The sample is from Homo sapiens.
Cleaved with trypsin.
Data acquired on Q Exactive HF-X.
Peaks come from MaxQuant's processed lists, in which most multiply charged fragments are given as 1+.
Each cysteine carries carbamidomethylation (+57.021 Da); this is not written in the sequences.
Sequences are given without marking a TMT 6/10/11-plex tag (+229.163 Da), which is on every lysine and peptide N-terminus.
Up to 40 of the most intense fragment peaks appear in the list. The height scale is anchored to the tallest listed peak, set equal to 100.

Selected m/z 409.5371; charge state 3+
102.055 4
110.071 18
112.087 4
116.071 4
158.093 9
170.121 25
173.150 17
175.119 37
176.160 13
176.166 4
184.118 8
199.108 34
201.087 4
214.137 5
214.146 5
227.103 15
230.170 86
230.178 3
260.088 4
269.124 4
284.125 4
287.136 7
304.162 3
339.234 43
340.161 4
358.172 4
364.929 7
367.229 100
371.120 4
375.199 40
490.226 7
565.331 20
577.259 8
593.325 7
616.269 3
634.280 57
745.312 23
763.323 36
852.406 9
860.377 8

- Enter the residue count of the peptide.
  9 amino acid residues.

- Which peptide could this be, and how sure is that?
    HPEGSDAER	99%

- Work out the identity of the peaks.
  - 102.055: imm(E)
- 110.071: imm(H)
- 112.087: imm(R-NH3)
- 158.093: y(1)-NH3
- 175.119: y(1)
- 184.118: b(1)++
- 199.108: PE-CO internal
- 201.087: AE internal
- 227.103: PE internal
- 230.170: whole tag
- 260.088: GSD internal
- 284.125: PEG internal
- 287.136: y(2)-NH3
- 304.162: y(2)
- 339.234: a(1)
- 358.172: y(3)-NH3
- 367.229: b(1)
- 375.199: y(3)
- 490.226: y(4)
- 565.331: a(3)
- 577.259: y(5)
- 593.325: b(3)
- 616.269: y(6)-H2O
- 634.280: y(6)
- 745.312: y(7)-H2O
- 763.323: y(7)
- 852.406: b(6)
- 860.377: y(8)

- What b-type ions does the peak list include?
  b1, b3 and b6.

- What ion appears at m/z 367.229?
  At m/z 367.229 the ion is b(1), which denotes the first residue (H), charge 1+.

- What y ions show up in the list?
  y1, y2, y3, y4, y5, y6, y7 and y8.